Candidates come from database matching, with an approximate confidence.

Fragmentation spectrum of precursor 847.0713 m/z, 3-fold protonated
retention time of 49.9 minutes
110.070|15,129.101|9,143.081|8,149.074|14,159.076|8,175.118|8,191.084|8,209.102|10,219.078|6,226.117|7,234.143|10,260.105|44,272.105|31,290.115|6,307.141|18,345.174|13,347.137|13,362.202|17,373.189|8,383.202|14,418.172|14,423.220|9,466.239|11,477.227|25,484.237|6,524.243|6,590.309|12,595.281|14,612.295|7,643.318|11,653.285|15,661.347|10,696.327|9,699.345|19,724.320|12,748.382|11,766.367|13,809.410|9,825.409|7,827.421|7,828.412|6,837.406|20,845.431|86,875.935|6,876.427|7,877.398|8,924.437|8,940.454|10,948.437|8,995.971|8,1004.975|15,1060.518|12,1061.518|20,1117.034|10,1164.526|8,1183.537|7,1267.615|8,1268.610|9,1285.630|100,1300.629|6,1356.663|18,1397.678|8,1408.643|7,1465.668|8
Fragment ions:
1285.630	y_13
845.431	y_8
260.105	int(MQ)
272.105	b_3-H2O
477.227	y_4
1061.518	y_21++
1356.663	y_14
362.202	y_3
110.070	immonium H
1004.975	y_20++
418.172	b_4
347.137	int(SMQ)
345.174	y_3-NH3
590.309	y_5
1060.518	y_10
643.318	y_13++
748.382	y_7
234.143	y_2
661.347	y_6
1117.034	y_22-NH3++
940.454	y_19++
209.102	int(HA)
129.101	y_1-H2O
423.220	y_8++
1268.610	y_13-NH3
995.971	y_20-H2O++
373.189	int(MQL)
191.084	int(SM-CO)
159.076	b_2
1267.615	y_13-H2O
827.421	y_8-H2O
612.295	int(PSALDQ)
226.117	int(QP)
825.409	y_17++
1408.643	b_14
1183.537	b_11
290.115	b_3
484.237	int(PSALD)
219.078	int(SM)
875.935	y_18++
ID: ASMQLEETGVHAPGASQPSALDQSK
Estimated confidence: 0.99
Modifications: none
Formula: C105H171N31O40S
Calculated monoisotopic mass: 2538.2020 Da
Species: Homo sapiens
Neutral mass: 2538.192 Da
Stretches of unproven order: A1-S2, G9-H11, P13-G14, S16-Q17, S24-K25

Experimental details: This one is from Homo sapiens. The sample: clinical group: histologically normal; time: adult; material: ovary; extract: SDS-PAGE gel protein fractionation; method: gel fractionation, LTQ Orbitrap Elite; fraction: 07. The protein sample was treated with trypsin for digestion. Fragmentation method: HCD.